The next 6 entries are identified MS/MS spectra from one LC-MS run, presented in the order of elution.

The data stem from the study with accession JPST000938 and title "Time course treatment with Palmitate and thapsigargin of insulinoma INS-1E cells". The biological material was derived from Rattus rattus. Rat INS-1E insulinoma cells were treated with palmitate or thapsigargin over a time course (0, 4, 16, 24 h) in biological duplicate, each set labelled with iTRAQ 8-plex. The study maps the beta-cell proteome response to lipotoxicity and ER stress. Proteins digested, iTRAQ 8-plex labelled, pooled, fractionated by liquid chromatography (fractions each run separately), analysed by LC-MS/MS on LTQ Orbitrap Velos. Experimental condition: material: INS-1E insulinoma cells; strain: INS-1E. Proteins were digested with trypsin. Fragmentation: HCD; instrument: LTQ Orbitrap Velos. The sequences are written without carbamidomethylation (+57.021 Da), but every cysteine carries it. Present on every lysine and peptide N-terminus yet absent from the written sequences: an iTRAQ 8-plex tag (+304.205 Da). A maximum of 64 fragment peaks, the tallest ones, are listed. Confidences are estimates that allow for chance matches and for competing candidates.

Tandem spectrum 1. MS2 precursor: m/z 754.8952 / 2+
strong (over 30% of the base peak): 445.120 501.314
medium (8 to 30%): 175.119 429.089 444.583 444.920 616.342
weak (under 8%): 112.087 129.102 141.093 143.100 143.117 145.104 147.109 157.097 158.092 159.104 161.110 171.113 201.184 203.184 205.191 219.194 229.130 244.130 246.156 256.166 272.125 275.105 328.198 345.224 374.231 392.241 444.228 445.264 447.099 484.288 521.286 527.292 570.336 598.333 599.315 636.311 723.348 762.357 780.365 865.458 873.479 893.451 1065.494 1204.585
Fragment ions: 175.119 y1 +R, 246.156 y2 +A, 345.224 y3 +V, 501.314 y5 +GV, 616.342 y6 +D, 873.479 y9 +SGL, 392.241 b1 +S, 521.286 b2 +E, 636.311 b3 +D, 723.348 b4 +S, 780.365 b5 +G, 893.451 b6 +L, 1065.494 b8 +DG, 158.092 y1-17, 229.130 y2-17, 328.198 y3-17, 484.288 y5-17, 598.333 y6-18, 599.315 y6-17, 762.357 b5-18, 865.458 a6, 256.166 int GVV, 272.125 int DGV, 112.087 imm R-17
Top candidate: SEDSGLDGVVAR (confident)
Calculated mass: 1507.7785 Da | Protein: Ubiquitin carboxyl-terminal hydrolase 19 (Usp19, Q6J1Y9) | Residues the ladder does not order: none

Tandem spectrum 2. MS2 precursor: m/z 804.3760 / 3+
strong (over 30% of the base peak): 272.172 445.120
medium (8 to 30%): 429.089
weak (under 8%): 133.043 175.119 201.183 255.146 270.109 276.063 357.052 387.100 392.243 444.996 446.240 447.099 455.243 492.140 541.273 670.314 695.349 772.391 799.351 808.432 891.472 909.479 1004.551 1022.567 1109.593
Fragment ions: 175.119 y1 +R, 272.172 y2 +P, 541.273 y5 +PGD, 670.314 y6 +E, 799.351 y7 +E, 392.243 b1 +S, 695.349 b4 +SSE, 808.432 b5 +I, 909.479 b6 +T, 1022.567 b7 +L, 1109.593 b8 +S, 255.146 y2-17, 891.472 b6-18, 1004.551 b7-18, 270.109 int PGD, 492.140 int SECD, 133.043 imm C(cam)
Top candidate: SSSEITLSECDVEEPGDPR (confident)
Calculated mass: 2410.1113 Da | Protein: Signal-induced proliferation-associated 1 like 3 (Sipa1l3, F1LYG2) | Residues the ladder does not order: S2-E4, E9-V12, P15-D17

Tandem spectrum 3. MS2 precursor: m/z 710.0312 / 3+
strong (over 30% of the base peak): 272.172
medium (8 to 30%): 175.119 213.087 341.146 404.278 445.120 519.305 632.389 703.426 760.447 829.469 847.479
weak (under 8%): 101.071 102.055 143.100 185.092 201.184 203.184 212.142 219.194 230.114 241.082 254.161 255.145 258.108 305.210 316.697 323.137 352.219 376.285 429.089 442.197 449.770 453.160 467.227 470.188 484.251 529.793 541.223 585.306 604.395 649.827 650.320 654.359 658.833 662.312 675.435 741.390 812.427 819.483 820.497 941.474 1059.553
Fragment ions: 175.119 y1 +R, 272.172 y2 +P, 484.251 y4 +PD, 654.359 y6 +GL, 741.390 y7 +S, 812.427 y8 +A, 941.474 y9 +E, 404.278 b1 +V, 519.305 b2 +D, 632.389 b3 +L, 703.426 b4 +A, 760.447 b5 +G, 847.479 b6 +S, 1059.553 b8 +PD, 254.161 y2-18, 255.145 y2-17, 185.092 y3-18^2, 467.227 y4-17, 829.469 b6-18, 376.285 a1, 604.395 a3, 675.435 a4, 819.483 a6, 213.087 int PD, 230.114 int QE-28, 258.108 int QE, 341.146 int PDQ, 470.188 int PDQE, 541.223 int PDQEA, 101.071 imm Q, 102.055 imm E, 305.210 tag ion, 820.497 a6+i
Top candidate: VDLAGSPDQEASGLPDPR (confident)
Calculated mass: 2127.0751 Da | Protein: G-protein-signaling modulator 1 (Gpsm1, Q9R080) | Residues the ladder does not order: P7-D8, G13-L14, P15-D16

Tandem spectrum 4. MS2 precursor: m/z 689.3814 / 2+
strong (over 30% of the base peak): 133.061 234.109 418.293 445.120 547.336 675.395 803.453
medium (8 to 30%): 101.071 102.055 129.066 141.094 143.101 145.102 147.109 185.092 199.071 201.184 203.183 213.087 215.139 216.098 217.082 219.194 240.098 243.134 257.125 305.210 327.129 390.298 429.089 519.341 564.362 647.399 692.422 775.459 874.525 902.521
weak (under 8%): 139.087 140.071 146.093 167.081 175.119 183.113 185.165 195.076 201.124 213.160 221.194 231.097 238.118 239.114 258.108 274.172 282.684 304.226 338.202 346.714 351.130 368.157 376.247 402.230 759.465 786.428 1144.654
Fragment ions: 133.061 y1 +N, 234.109 y2 +T, 418.293 b1 +L, 547.336 b2 +E, 675.395 b3 +Q, 803.453 b4 +Q, 902.521 b5 +V, 1144.654 b7 +LE, 216.098 y2-18, 217.082 y2-17, 786.428 b4-17, 390.298 a1, 519.341 a2, 647.399 a3, 775.459 a4, 874.525 a5, 185.165 int VL-28, 213.087 int ET-18, 213.160 int VL, 215.139 int LE-28, 231.097 int ET, 240.098 int EQ-18, 243.134 int LE, 257.125 int QQ, 258.108 int EQ, 101.071 imm Q, 102.055 imm E, 305.210 tag ion
Top candidate: LEQQVLETN (confident)
Calculated mass: 1376.7454 Da | Protein: Glutaredoxin-like protein (C18h5orf63, A0ABK0L350) | Residues the ladder does not order: L6-E7

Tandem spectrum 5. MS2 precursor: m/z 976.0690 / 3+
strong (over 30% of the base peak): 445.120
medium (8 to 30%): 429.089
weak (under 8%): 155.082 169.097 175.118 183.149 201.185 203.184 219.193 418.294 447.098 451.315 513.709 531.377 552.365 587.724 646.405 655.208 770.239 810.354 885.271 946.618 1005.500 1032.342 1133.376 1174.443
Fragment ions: 175.118 y1 +R, 655.208 y4 +CCC, 770.239 y5 +D, 885.271 y6 +D, 1032.342 y7 +F, 1133.376 y8 +T, 810.354 b5, 1174.443 b8 +CM[Oxidation]G
Top candidate: GEDGM[Oxidation]CM[Oxidation]GPLAGPALTFDDCCCR (fairly confident)
Calculated mass: 2925.1837 Da | Residues the ladder does not order: G1-M5, C6-G8, P9-L15

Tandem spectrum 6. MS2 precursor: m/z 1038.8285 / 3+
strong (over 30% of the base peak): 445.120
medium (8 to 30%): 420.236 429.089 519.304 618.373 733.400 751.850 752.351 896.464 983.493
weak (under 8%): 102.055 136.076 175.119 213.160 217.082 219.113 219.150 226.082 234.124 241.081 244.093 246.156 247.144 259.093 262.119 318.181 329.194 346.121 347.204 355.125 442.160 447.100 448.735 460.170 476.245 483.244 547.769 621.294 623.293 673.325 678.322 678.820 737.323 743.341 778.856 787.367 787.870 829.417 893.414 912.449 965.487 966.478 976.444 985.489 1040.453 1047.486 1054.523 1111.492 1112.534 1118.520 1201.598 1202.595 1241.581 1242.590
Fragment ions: 175.119 y1 +R, 246.156 y2 +A, 347.204 y3 +T, 476.245 y4 +E, 623.293 y5 +M[Oxidation], 737.323 y6 +N, 893.414 y8 +GV, 1040.453 y9 +M[Oxidation], 1111.492 y10 +A, 420.236 b1 +D, 519.304 b2 +V, 618.373 b3 +V, 733.400 b4 +D, 896.464 b5 +Y, 983.493 b6 +S, 1112.534 b7 +E, 1241.581 b8 +E, 329.194 y3-18, 673.325 y6-64, 829.417 y8-64, 976.444 y9-64, 1047.486 y10-64, 1118.520 y11-64, 965.487 b6-18, 318.181 int VFA, 346.121 int SEE, 460.170 int SEEN, 102.055 imm E, 136.076 imm Y, 966.478 b6-18+i, 1242.590 b8+i
Top candidate: DVVDYSEENFAIVFAAM[Oxidation]GVNM[Oxidation]ETAR (confident)
Calculated mass: 3113.4629 Da | Protein: V-type proton ATPase subunit B, brain isoform (Atp6v1b2, P62815) | Residues the ladder does not order: N9-A15, G18-V19